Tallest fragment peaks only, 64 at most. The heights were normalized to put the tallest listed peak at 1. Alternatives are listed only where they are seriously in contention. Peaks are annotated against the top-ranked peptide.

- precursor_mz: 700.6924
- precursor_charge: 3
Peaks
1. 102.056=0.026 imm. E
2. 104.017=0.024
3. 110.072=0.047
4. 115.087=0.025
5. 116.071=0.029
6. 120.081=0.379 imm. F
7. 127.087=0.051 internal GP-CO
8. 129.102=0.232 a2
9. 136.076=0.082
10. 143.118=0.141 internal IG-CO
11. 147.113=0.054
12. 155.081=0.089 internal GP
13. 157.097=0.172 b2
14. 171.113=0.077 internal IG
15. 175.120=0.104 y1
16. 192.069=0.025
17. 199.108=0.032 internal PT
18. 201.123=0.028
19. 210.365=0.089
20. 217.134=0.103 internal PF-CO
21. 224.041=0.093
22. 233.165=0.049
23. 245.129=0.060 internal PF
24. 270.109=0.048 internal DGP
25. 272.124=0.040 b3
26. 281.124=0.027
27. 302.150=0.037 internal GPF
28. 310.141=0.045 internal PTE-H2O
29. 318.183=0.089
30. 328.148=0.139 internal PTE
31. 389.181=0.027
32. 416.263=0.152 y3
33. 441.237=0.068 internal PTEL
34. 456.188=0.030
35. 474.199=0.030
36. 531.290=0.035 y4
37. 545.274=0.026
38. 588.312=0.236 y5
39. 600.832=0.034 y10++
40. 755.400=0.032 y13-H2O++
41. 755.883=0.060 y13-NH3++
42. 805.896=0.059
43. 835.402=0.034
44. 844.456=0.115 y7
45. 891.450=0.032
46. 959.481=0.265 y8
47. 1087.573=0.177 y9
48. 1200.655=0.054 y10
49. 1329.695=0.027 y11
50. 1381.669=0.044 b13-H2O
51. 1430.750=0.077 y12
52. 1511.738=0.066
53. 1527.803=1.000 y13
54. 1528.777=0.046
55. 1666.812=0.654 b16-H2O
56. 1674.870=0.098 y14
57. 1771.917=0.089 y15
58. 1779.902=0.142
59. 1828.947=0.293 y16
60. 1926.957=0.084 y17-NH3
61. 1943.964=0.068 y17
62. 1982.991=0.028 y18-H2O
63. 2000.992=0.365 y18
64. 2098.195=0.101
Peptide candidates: {"VGDGPFPTELKDE[Methyl]IGDQIR": "highly likely"}
Modified residues: methylation on E13 | Molecular formula: C92H146N24O32 | Monoisotopic mass: 2099.0535 Da | Error: +0.9 ppm | Intensity explained: 82% | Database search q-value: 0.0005 | Protein: Adenylosuccinate synthetase (purA, P29726) | Protein's organism: Bacillus subtilis

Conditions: Biological source: Bacillus subtilis subsp. subtilis str. 168. Digestion protease: trypsin. Data were collected on Q Exactive.